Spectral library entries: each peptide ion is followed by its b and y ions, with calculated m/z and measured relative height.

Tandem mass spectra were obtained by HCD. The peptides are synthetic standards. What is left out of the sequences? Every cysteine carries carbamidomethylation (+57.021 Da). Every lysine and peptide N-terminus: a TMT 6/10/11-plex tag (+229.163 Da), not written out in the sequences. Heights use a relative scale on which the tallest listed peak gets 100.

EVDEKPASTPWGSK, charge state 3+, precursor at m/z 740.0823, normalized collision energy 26
1415.778;5% b9,
1314.731;2% b8,
1159.631;20% y9,
1062.578;2% y8,
1059.609;5% b5,
991.541;9% y7,
930.517;14% y13(2+),
921.986;5% b13(2+),
904.509;12% y6,
880.983;11% y12(2+),
878.470;6% b12(2+),
849.959;12% b11(2+),
823.469;67% y11(2+),
803.461;81% y5,
758.948;23% y10(2+),
756.919;2% b10(2+),
708.393;100% b9(2+),
706.409;13% y4,
702.351;15% b4,
657.869;34% b8(2+),
614.353;24% b7(2+),
580.319;6% y9(2+),
578.834;5% b6(2+),
573.308;48% b3,
530.308;51% b5(2+),
520.329;25% y3,
463.308;7% y2,
458.281;7% b2,
452.758;4% y6(2+),
402.234;22% y5(2+),
376.276;9% y1,
359.213;14% b1,
353.708;1% y4(2+)

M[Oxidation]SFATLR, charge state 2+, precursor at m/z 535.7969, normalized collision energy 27
896.475;13% b6,
783.391;16% b5,
694.388;9% y6,
682.343;9% b4,
611.306;5% b3,
607.356;10% y5,
464.238;2% b2,
460.288;3% y4,
377.206;10% b1,
288.203;6% y2,
175.119;100% y1

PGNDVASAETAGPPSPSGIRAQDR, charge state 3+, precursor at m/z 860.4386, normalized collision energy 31
1299.638;29% b12,
1242.616;11% b11,
1203.098;100% b23(2+),
1171.579;6% b10,
1127.046;4% y23(2+),
1098.536;6% y22(2+),
1070.532;24% b9,
1046.037;7% b20(2+),
1041.514;7% y21(2+),
984.001;44% y20(2+),
941.489;9% b8,
934.466;5% y19(2+),
898.948;4% y18(2+),
870.452;6% b7,
855.432;16% y17(2+),
783.420;7% b6,
755.392;35% y15(2+),
712.383;8% b5,
704.868;7% y14(2+),
669.350;13% y13(2+),
640.839;20% y12(2+),
613.314;28% b4,
500.270;8% y9(2+),
489.242;4% y4,
175.119;53% y1

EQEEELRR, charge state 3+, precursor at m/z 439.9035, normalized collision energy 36
987.483;6% b6,
874.399;25% b5,
831.432;3% y6,
745.357;39% b4,
702.389;4% y5,
616.314;63% b3,
573.347;3% y4,
487.271;56% b2,
480.249;24% y7(2+),
444.304;9% y3,
359.213;38% b1,
351.698;44% y5(2+),
331.220;15% y2,
287.177;39% y4(2+),
222.656;100% y3(2+),
175.119;86% y1

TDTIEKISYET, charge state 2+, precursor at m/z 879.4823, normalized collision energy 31
1312.720;28% y9,
1098.588;20% y7,
969.545;27% y6,
819.953;100% b10(2+),
789.419;37% b5,
755.432;35% b9(2+),
673.900;63% b8(2+),
660.377;24% b4,
630.384;57% b7(2+),
573.842;37% b6(2+),
547.292;20% b3,
446.245;61% b2,
331.218;19% b1

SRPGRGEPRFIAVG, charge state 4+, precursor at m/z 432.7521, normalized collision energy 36
777.447;3% b12(2+),
759.451;10% y7,
741.928;6% b11(2+),
685.386;6% b10(2+),
628.349;7% y12(2+),
551.656;4% b13(3+),
533.801;2% b8(2+),
518.634;100% b12(3+),
494.955;89% b11(3+),
485.275;25% b7(2+),
473.303;2% b2,
471.269;4% y13(3+),
457.260;32% b10(3+),
420.754;4% b6(2+),
408.237;41% b9(3+),
356.203;2% b8(3+),
323.852;21% b7(3+),
317.202;3% b1,
280.838;3% b6(3+),
261.831;3% b5(3+),
237.155;13% b2(2+),
175.108;12% y2